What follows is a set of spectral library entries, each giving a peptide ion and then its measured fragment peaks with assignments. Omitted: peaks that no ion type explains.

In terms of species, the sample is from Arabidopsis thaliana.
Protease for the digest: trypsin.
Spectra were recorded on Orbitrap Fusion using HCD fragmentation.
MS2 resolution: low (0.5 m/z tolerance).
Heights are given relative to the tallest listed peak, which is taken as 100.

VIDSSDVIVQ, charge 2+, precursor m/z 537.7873
(246.07 100) "y2+"; (617.37 72) "b6+"; (716.28 59) "b7+"; (213.10 28) "b2+"; (717.12 28) "b7+ isotope"; (698.36 27) "b7-H2O+"
(618.32 26) "b6+ isotope"; (599.29 24) "b6-H2O+"; (229.14 18) "y2-NH3+"; (415.27 18) "b4+"; (484.36 14) "b5-H2O+"; (328.18 12) "b3+"
(502.25 12) "b5+"; (397.12 9) "b4-H2O+"; (441.32 8) "y4-NH3+"; (730.36 8) "y7-NH3+"; (600.22 8) "b6-H2O+ isotope"; (811.52 7) "b8-H2O+"
(228.17 6) "y2-H2O+"; (503.21 5) "b5+ isotope"; (359.14 5) "y3+"; (699.34 5) "b7-H2O+ isotope"; (458.20 5) "y4+"
Match confidence: near certain, 99%

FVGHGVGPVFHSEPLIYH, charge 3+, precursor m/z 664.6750
(319.13 100) "y2+"; (219.07 94) "a2+"; (776.58 90) "y14++"; (582.64 55) "y16+++"; (997.47 54) "b10+"; (747.99 54) "y13++"
(432.03 50) "y3+"; (247.00 49) "b2+"; (498.21 39) "b5+"; (751.26 38) "b8+"; (567.78 37) "b11++"; (828.32 34) "b16-H2O++"
(858.35 33) "y7+"; (850.46 29) "b9+"; (837.39 27) "b16++"; (569.36 25) "a6+"; (642.21 25) "y5+"; (413.17 25) "a4+"
Match confidence: near certain, 99%

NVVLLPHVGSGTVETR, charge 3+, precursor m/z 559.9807
(570.55 100) "y11++"; (806.38 46) "y8+"; (905.47 30) "y9+"; (214.03 28) "b2+"; (521.78 25) "y10++"; (1139.52 23) "y11+"
(732.85 20) "y14++"; (1140.47 20) "y11+ isotope"; (807.35 16) "y8+ isotope"; (683.58 15) "y13++"; (627.17 14) "y12++"; (872.44 12) "b8+"
(313.18 9) "b3+"; (276.16 8) "y2+"; (1042.54 7) "y10+"; (605.41 2) "y5+"; (1043.64 2) "y10+ isotope"
Match confidence: near certain, 99%

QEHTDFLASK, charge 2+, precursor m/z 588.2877
(234.22 100) "y2+"; (579.19 92) "prec-H2O++"; (781.41 69) "y7+"; (459.66 68) "y8++"; (918.53 60) "y8+"; (216.06 53) "y2-H2O+"
(305.24 48) "y3+"; (854.35 44) "b7-NH3+"; (741.37 43) "b6-NH3+"; (594.32 41) "b5-NH3+"; (782.55 39) "y7+ isotope"; (240.18 37) "b2-H2O+"
(924.41 35) "b8-H2O+"; (740.33 34) "b6-H2O+"; (853.41 29) "b7-H2O+"; (565.29 25) "y5+"; (593.22 24) "b5-H2O+"; (680.29 18) "y6+"
(855.34 18) "b7-NH3+ isotope"
Match confidence: near certain, 99%